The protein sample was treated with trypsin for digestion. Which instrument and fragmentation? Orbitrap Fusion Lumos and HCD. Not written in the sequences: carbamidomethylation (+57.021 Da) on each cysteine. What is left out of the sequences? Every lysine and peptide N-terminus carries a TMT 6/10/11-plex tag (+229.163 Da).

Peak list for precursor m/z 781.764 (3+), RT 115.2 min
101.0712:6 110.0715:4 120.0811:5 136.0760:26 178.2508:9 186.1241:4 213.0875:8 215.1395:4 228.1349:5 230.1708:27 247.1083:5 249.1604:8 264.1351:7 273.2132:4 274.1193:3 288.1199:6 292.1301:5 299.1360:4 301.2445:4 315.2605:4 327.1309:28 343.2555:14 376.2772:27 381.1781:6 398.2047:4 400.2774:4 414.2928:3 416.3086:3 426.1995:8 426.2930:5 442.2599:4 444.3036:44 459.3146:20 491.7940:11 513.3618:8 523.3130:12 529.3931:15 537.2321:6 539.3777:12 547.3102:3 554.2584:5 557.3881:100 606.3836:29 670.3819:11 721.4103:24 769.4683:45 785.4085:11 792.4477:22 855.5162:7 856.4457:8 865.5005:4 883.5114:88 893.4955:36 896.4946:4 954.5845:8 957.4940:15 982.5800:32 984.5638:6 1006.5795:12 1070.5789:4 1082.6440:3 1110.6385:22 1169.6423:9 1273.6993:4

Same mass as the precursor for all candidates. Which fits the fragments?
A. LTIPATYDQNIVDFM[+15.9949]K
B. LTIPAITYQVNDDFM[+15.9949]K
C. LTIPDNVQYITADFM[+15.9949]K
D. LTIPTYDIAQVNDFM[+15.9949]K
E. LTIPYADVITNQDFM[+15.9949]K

C, sequence LTIPDNVQYITADFM[+15.9949]K. b and y ions matched in the spectrum: 7 for A, 7 for B, 15 for C, 7 for D and 7 for E.

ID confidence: 99%
Fragment assignments: {"376.2772": "y(1)", "523.3130": "y(2)", "670.3819": "y(3)", "785.4085": "y(4)", "856.4457": "y(5)", "957.4940": "y(6)", "1070.5789": "y(7)", "343.2555": "b(1)", "444.3036": "b(2)", "557.3881": "b(3)", "769.4683": "b(5)", "883.5114": "b(6)", "982.5800": "b(7)", "1110.6385": "b(8)", "1273.6993": "b(9)", "459.3146": "y(2)-CH4SO", "606.3836": "y(3)-CH4SO", "721.4103": "y(4)-CH4SO", "792.4477": "y(5)-CH4SO", "893.4955": "y(6)-CH4SO", "1006.5795": "y(7)-CH4SO", "1169.6423": "y(8)-CH4SO", "426.2930": "b(2)-H2O", "539.3777": "b(3)-H2O", "865.5005": "b(6)-H2O", "315.2605": "a(1)", "416.3086": "a(2)", "529.3931": "a(3)", "855.5162": "a(6)", "954.5845": "a(7)", "1082.6440": "a(8)", "213.0875": "internal-PD", "215.1395": "internal-TI", "228.1349": "internal-VQ", "264.1351": "internal-QY-CO", "288.1199": "internal-TAD", "292.1301": "internal-QY", "327.1309": "internal-PDN", "426.1995": "internal-PDNV", "554.2584": "internal-PDNVQ", "101.0712": "imm(Q)", "120.0811": "imm(F)", "136.0760": "imm(Y)", "230.1708": "whole tag"}